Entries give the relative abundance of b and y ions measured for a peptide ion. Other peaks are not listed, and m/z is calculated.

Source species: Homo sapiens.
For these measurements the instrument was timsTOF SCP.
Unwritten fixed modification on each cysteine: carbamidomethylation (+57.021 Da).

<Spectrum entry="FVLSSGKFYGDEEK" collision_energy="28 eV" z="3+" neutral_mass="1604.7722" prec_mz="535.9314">
<mz>247.144 405.198 447.260 577.246 580.267 623.783 680.325 729.859 730.341 740.310 887.378 1072.495</mz>
<intensity>40 24 40 28 4 100 67 38 57 39 30 40</intensity>
<ann>"b2" "y3" "b4" "y5" "y10(2+)" "y11(2+)" "y12(2+)" "y13(2+)" "b13(2+)" "y6" "y7" "y9"</ann>
</Spectrum>

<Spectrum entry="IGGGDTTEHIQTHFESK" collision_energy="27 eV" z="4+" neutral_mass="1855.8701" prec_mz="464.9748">
<mz>234.145 363.187 510.256 563.786 602.278 647.315 678.831 729.355 748.362 786.868 812.374 876.421 989.505</mz>
<intensity>57 29 65 100 46 60 50 67 35 70 65 58 37</intensity>
<ann>"y2" "y3" "y4" "y9(2+)" "b7" "y5" "y11(2+)" "y12(2+)" "y6" "y13(2+)" "b15(2+)" "y7" "y8"</ann>
</Spectrum>

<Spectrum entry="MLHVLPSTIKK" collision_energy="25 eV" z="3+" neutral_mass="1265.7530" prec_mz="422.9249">
<mz>275.208 382.191 388.292 389.718 481.259 489.340 576.372 594.343 673.424 786.508 885.577</mz>
<intensity>72 66 55 69 100 64 78 48 55 52 46</intensity>
<ann>"y2" "b3" "y3" "b7(2+)" "b4" "y4" "y5" "b5" "y6" "y7" "y8"</ann>
</Spectrum>

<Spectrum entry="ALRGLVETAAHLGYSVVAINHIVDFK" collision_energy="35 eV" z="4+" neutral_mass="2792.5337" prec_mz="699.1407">
<mz>294.181 456.269 508.277 621.361 645.370 781.422 819.952 905.005 1674.921</mz>
<intensity>61 63 75 78 81 81 87 100 8</intensity>
<ann>"y2" "b9(2+)" "y4" "y5" "b13(2+)" "y14(2+)" "b16(2+)" "b18(2+)" "y15"</ann>
</Spectrum>

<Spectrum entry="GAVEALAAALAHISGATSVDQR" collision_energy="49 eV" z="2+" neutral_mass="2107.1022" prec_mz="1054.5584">
<mz>303.178 428.214 541.298 754.409 833.411 920.443 1033.527 1075.589 1170.586 1188.674 1241.623</mz>
<intensity>66 100 83 76 19 30 44 20 46 65 55</intensity>
<ann>"y2" "b5" "b6" "b9" "y8" "y9" "y10" "b12" "y11" "b13" "y12"</ann>
</Spectrum>